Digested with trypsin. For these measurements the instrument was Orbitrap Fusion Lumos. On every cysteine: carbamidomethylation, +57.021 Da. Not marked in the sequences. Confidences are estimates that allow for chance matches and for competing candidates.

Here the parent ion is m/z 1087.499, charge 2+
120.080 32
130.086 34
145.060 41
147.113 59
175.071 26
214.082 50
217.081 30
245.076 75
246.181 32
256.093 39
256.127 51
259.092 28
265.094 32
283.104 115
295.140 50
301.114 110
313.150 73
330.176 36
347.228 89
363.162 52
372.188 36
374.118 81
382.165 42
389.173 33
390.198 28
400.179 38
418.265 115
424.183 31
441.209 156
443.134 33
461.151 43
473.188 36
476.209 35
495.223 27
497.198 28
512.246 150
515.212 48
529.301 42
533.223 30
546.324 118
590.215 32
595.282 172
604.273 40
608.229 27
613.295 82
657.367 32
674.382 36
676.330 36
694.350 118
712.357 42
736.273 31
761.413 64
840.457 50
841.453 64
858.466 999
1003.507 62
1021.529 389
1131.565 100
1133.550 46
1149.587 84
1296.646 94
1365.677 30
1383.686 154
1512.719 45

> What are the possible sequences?
GSSSVDEESFQYPSQQATVK, 0.99

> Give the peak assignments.
147.113,y1
246.181,y2
347.228,y3
418.265,y4
546.324,y5
674.382,y6
761.413,y7
858.466,y8
1021.529,y9
1149.587,y10
1296.646,y11
1383.686,y12
1512.719,y13
145.060,b2
533.223,b6
130.086,y1-NH3
529.301,y5-NH3
840.457,y8-H2O
1365.677,y12-H2O
214.082,b3-H2O
301.114,b4-H2O
400.179,b5-H2O
515.212,b6-H2O
175.071,internal SS
217.081,internal ES
245.076,internal DE
259.092,internal EE
295.140,internal PSQ-H2O
313.150,internal PSQ
363.162,internal SFQ
374.118,internal DEE
441.209,internal PSQQ
461.151,internal DEES
473.188,internal VDEE
512.246,internal PSQQA
613.295,internal PSQQAT
120.080,imm F

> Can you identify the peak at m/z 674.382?
The peak at m/z 674.382 is the ion y6, which here means the last 6 residues (QQATVK), charge 1+.

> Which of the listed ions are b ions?
b2 and b6.

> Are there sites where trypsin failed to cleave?
Count: 0.